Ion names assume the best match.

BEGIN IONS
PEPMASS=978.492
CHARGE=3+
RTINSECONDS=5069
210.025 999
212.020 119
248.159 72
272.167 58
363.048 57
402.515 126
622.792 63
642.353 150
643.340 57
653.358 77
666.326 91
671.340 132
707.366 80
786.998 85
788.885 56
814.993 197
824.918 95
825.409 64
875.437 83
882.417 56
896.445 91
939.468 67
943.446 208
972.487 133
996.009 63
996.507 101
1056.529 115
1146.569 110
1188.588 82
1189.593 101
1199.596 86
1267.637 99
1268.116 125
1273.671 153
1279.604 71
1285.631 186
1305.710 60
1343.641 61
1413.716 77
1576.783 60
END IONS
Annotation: y2 at 248.159; b11++ at 622.792; y5 at 642.353; b6 at 666.326; y12++ at 707.366; y13++ at 788.885; b14++ at 824.918; b15++ at 875.437; b16++ at 939.468; y8 at 943.446; prec-H2O+++ at 972.487; b17++ at 996.009; b17++ 13C at 996.507; y9 at 1056.529; b20++ at 1146.569; y21++ at 1267.637; b22++ at 1279.604; y11 at 1285.631; b23++ at 1343.641; y12 at 1413.716; y13 at 1576.783
First choice: SALQHEKEGYTIYKTQLGEDHEKTK, 0.99
PTMs: none; Chemical formula: C128H201N35O44; Calculated mass: 2932.4567 Da; Bonds covered: 12 of 24; Stretches of unproven order: S1-Q4, H5-E6, K7-T11, G18-D20, H21-E22, T24-K25

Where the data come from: The study's record names Homo sapiens and Mus musculus. Proteins were proteolysed with trypsin. Instrument = Q Exactive.